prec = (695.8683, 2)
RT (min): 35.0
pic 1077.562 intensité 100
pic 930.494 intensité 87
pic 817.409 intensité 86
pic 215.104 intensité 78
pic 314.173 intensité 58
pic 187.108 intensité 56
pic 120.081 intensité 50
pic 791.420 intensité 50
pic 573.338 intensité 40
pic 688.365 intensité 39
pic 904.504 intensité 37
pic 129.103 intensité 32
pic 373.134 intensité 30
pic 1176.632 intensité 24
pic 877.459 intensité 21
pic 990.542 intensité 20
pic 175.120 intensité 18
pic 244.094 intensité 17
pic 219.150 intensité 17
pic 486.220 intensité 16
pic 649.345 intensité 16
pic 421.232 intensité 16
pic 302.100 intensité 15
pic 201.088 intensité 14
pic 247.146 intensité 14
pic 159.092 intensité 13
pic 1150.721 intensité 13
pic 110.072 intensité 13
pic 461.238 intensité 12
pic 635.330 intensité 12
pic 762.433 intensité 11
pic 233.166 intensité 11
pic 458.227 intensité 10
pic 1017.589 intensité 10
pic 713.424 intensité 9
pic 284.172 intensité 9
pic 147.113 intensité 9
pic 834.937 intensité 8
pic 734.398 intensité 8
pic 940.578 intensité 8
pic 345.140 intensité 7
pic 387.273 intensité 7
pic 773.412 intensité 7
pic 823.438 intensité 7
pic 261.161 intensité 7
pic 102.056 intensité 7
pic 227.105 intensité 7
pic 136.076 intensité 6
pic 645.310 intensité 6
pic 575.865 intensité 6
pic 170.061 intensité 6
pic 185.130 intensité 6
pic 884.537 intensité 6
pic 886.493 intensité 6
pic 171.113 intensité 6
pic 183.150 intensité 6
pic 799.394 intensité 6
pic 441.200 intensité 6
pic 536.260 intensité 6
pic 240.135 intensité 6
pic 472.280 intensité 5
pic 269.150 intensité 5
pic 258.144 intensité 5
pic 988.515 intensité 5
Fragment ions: 102.056 [immonium E] | 120.081 [immonium F] | 175.120 [y1+] | 187.108 [a2+] | 215.104 [b2+] | 219.150 [internal VF-CO] | 233.166 [internal FL-CO] | 247.146 [internal VF] | 261.161 [internal FL] | 314.173 [b3+] | 387.273 [y3+] | 461.238 [b4+] | 573.338 [y5+] | 688.365 [y6+] | 799.394 [y7-H2O+] | 817.409 [y7+] | 930.494 [y8+] | 1077.562 [y9+] | 1176.632 [y10+]
Suggested sequence: DVVFLEDGELVR
Estimated probability: 0.99
Modified residues: none
Elemental formula: C62H99N15O21
Calculated monoisotopic mass: 1389.7140 Da
Intensity explained: 57%
Protein match: Glutamine--fructose-6-phosphate aminotransferase [isomerizing] (glmS, Q726F2)
Neutral mass: 1389.722 Da
Apparently also in the isolation window: ADDVLDLGFAAGAR, 2+, precursor 695.86. Ions: 302.100 [b3+] | 649.345 [y7+] | 762.433 [y8+] | 877.459 [y9+] | 990.542 [y10+]

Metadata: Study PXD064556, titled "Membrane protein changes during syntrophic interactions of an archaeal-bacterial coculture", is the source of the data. The study's record names Nitratidesulfovibrio vulgaris str. Hildenborough and Methanococcus maripaludis S2. Cleavage enzyme: trypsin. Which instrument and fragmentation? Orbitrap Exploris 480 and HCD.